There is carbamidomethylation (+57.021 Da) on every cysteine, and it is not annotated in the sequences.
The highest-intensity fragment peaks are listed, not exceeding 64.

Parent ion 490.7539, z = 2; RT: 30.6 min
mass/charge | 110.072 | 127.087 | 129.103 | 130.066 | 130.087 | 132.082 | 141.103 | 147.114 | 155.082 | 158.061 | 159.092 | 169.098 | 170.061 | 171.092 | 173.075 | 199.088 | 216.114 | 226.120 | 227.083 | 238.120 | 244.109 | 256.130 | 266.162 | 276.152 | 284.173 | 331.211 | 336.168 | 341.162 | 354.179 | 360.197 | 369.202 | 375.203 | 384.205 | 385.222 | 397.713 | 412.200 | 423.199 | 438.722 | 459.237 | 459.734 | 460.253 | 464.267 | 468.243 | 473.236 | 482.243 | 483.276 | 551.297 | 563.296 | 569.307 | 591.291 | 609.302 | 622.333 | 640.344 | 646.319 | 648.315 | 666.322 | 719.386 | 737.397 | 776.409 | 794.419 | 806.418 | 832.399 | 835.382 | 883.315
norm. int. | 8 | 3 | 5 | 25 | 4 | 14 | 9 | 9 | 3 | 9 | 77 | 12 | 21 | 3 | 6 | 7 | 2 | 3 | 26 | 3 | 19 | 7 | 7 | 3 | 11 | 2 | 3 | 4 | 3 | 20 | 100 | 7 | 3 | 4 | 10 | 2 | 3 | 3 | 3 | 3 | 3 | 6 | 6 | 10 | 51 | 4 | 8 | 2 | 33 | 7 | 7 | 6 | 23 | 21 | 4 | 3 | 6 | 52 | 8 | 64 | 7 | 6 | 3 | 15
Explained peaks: 147.11 [y1 +K], 284.17 [y2 +H], 385.22 [y3 +T], 569.31 [y5 +SP], 640.34 [y6 +A], 737.40 [y7 +P], 369.20 [y7++], 794.42 [y8 +G], 397.71 [y8++], 244.11 [b2 +WG], 341.16 [b3 +P], 412.20 [b4 +A], 129.10 [y1-H2O], 130.09 [y1-NH3], 266.16 [y2-H2O], 464.27 [y4-H2O], 551.30 [y5-H2O], 276.15 [y5-H2O++], 622.33 [y6-H2O], 719.39 [y7-H2O], 360.20 [y7-H2O++], 776.41 [y8-H2O], 216.11 [a2], 384.21 [a4], 482.24 [prec-NH3++], 127.09 [internal-GP-CO], 141.10 [internal-PA-CO], 155.08 [internal-GP], 169.10 [internal-PA], 226.12 [internal-GPA], 238.12 [internal-PAS-H2O], 256.13 [internal-PAS], 336.17 [internal-PTH], 423.20 [internal-SPTH], 591.29 [internal-PASPTH], 110.07 [immonium H], 159.09 [immonium W]
Peptide candidates:
- WGPASPTHK - confident, 99%
Monoisotopic mass: 979.4876 Da; Precursor error: +5.8 ppm; Bonds covered: 7 of 8; Source protein: Epidermal growth factor receptor kinase substrate 8-like protein 2 (EPS8L2, Q9H6S3); Protein positions: 566-574; Stretches of unproven order: S5-P6

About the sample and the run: The sample was sourced from Homo sapiens. Peptide fragmentation: HCD.